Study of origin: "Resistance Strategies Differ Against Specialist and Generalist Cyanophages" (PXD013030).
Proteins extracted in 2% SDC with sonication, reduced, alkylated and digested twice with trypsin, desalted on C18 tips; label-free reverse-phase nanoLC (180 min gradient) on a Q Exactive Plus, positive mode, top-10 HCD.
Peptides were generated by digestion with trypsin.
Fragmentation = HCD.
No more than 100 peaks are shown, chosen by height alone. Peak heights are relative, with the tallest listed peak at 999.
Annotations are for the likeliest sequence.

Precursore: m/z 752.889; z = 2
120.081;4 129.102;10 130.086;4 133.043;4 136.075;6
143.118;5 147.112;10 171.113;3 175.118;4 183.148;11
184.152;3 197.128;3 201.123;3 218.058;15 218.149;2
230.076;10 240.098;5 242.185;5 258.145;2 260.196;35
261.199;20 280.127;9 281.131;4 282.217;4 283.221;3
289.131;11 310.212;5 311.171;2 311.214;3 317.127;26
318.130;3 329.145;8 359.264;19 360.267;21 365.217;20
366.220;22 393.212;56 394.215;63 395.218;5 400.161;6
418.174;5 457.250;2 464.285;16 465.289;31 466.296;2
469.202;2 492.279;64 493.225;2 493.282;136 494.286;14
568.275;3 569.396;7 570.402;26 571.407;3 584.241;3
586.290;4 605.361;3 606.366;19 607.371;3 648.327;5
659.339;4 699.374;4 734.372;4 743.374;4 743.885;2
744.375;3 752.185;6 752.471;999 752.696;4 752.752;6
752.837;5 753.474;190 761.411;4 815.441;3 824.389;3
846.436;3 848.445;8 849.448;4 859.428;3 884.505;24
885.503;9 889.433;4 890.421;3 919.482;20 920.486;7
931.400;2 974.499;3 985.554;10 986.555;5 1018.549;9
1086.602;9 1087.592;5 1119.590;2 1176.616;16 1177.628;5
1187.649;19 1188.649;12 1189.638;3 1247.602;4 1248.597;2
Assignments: 175.118 [y1 +R], 648.327 [y6], 761.411 [y7 +I], 848.445 [y8 +S], 919.482 [y9 +A], 1018.549 [y10 +V], 1119.590 [y11 +T], 1176.616 [y12 +G], 230.076 [b2 +ND], 329.145 [b3 +V], 469.202 [b5-H2O], 568.275 [b6-H2O], 849.448 [y8+i], 920.486 [y9+i], 1177.628 [y12+i]
Peptide candidates:
#1 NDVGTVASIDTSGIR, probability 90%
Modified residues: none; Molecular formula: C61H105N19O25; Share of listed intensity explained: 5%; Backbone bonds with an ion: 9 of 14; Measured neutral mass: 1503.763 Da; Cleavage: one end was not made by the enzyme; Order taken from the database: N1-D2, D10-I14